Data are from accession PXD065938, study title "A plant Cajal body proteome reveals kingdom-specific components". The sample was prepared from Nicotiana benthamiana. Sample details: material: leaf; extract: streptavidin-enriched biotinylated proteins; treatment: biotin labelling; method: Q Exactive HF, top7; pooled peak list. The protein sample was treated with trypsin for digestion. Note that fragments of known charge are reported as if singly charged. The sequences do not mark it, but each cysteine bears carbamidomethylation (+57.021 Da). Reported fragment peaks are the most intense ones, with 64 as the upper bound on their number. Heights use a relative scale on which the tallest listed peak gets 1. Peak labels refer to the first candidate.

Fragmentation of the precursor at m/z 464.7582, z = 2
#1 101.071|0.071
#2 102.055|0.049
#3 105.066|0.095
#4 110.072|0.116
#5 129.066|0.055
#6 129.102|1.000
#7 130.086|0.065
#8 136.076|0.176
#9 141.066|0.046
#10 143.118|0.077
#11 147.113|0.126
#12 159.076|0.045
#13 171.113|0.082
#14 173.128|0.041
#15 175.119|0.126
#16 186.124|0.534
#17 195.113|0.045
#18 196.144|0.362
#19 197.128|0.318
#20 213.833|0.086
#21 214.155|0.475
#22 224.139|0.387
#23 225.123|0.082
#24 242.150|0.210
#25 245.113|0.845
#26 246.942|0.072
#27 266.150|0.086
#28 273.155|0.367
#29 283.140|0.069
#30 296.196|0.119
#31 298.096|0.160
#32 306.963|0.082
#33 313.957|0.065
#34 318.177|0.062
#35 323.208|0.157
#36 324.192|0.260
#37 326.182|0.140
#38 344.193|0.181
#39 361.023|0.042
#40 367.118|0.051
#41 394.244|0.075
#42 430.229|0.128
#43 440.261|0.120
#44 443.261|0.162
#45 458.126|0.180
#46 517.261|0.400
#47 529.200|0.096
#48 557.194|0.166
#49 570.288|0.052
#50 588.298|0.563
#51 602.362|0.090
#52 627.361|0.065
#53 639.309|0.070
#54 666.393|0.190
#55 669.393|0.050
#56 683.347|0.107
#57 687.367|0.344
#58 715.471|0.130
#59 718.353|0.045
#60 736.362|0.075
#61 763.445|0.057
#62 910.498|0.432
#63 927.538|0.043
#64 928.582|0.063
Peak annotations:
| m/z | ion |
|---|---|
| 245.11 | y2 |
| 430.23 | y4 |
| 517.26 | y5 |
| 588.30 | y6 |
| 687.37 | y7 |
| 242.15 | b2 |
| 570.29 | y6-H2O |
| 224.14 | b2-H2O |
| 225.12 | b2-NH3 |
| 323.21 | b3-H2O |
| 324.19 | b3-NH3 |
| 394.24 | b4-H2O |
| 666.39 | b7-H2O |
| 763.45 | b8-H2O |
| 101.07 | a1 |
| 214.16 | a2 |
| 141.07 | internal-AS-H2O |
| 143.12 | internal-VA-CO |
| 159.08 | internal-AS |
| 171.11 | internal-VA |
| 186.12 | internal-GK |
| 273.16 | internal-SGK |
| 344.19 | internal-ASGK |
| 102.06 | imm E |
Top hit: QLVASGKPE
Confidence in the match: 99%
Next best: none found
Modifications: none | Formula: C40H69N11O14 | Calculated monoisotopic mass: 927.5025 Da | Explained intensity: 51% | Backbone bonds with an ion: 5 of 8 | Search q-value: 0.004 | Termini: one end was not made by the enzyme